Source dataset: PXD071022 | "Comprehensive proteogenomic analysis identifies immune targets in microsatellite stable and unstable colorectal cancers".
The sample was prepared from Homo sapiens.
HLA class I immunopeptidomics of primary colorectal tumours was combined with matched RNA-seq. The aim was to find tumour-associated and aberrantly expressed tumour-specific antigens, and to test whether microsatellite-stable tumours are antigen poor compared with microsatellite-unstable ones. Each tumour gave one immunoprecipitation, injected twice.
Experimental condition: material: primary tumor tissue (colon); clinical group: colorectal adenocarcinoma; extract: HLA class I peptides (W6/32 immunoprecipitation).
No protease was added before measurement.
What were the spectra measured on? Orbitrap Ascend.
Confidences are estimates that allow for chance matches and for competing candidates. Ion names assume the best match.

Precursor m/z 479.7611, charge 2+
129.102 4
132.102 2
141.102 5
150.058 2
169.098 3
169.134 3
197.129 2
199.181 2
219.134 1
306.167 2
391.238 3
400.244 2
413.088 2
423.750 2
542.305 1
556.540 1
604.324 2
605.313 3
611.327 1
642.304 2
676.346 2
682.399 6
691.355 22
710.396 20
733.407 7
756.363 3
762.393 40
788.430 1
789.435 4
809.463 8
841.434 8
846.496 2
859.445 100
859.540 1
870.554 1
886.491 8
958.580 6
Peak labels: y1 +M = 150.06, y5 = 604.32, y6 +S = 691.36, y7 +A = 762.39, y8 +P = 859.45, b2 +VP = 197.13, b7 = 710.40, b8 +V = 809.46, y8-H2O = 841.43, a2 = 169.13, a7 = 682.40, int. PA-CO = 141.10, int. PA = 169.10, int. PASQRA = 611.33
Matches:
1. VPASQRAVM: 99%
Formula: C40H71N13O12S
Theoretical neutral mass: 957.5066 Da
Precursor mass error: +1.1 ppm
Share of listed intensity explained: 78%
Bond coverage: 6 of 8
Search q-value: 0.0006
Protein: ATPase family AAA domain-containing protein 2B (ATAD2B, Q9ULI0)
Protein positions: 661-669